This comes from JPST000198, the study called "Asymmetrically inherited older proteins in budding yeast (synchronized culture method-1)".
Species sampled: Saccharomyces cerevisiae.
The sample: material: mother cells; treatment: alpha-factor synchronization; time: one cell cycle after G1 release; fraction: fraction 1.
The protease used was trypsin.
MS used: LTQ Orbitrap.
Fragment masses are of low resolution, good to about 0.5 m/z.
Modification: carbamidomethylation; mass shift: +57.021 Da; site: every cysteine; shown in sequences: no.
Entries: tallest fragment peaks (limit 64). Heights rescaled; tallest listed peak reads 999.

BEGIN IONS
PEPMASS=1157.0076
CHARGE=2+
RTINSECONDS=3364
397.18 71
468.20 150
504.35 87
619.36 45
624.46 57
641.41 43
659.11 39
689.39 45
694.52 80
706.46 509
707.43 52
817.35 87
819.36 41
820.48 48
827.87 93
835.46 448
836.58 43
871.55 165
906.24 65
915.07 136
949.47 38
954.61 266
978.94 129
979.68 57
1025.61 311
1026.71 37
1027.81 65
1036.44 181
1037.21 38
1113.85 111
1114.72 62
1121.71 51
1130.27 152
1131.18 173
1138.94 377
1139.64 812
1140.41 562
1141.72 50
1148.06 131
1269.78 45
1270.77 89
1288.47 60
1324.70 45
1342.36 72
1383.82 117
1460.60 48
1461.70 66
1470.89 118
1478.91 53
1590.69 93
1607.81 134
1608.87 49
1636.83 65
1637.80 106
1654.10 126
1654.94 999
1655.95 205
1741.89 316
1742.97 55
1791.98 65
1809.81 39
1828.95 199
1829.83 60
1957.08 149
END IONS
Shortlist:
1) QIDGASSPSSNEDALESDNNEK[Label:13C(6)] (prob. 99%)
Modified residues: a heavy SILAC label on K22 | Calculated mass: 2311.9983 Da | Bond coverage: 10 of 21 | From protein: Polyamine transporter 3 (TPO3, Q06451) | Protein positions: 116-137 | Neutral mass: 2312.001 Da | Stretches of unproven order: Q1-I2, G4-A5, P8-S9, E12-D13, L15-K22
What each peak is: 954.61 (y8); 1025.61 (y9 +A); 1269.78 (y11 +ED); 1383.82 (y12 +N); 1470.89 (y13 +S); 1654.94 (y15 +PS); 827.87 (y15^2); 1741.89 (y16 +S); 871.55 (y16^2); 1828.95 (y17 +S); 915.07 (y17^2); 1957.08 (y19 +GA); 978.94 (y19^2); 1036.44 (y20^2 +D); 1288.47 (b13); 694.52 (y6-18); 1636.83 (y15-18); 1637.80 (y15-17); 906.24 (y17-18^2); 397.18 (b4-17); 468.20 (b5-17); 641.41 (b7-18); 1270.77 (b13-18); 1148.06 (p-18^2); 1655.95 (y15 M+1); 1742.97 (y16 M+1); 1829.83 (y17 M+1)